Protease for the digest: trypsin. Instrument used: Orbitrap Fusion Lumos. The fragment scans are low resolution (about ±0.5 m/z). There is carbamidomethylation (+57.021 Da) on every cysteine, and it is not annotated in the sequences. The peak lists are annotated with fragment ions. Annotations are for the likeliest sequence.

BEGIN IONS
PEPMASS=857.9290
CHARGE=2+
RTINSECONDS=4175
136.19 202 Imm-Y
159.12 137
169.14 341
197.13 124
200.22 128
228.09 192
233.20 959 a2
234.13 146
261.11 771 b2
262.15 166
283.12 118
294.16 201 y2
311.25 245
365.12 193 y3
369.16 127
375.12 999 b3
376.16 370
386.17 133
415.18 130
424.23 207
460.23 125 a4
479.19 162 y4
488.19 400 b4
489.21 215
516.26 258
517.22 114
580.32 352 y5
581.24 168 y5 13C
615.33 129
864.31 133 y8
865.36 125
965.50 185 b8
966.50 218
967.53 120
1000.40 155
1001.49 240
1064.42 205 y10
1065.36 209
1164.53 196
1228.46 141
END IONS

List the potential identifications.
M(+15.99)INLYSLNAVTNAM(+15.99)K (99%)

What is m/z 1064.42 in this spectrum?
The m/z 1064.42 peak is y10, meaning the last 10 residues (SLNAVTNAMK), charge 1+.

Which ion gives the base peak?
It is b3 at m/z 375.12: the first 3 residues (MIN), charge 1+.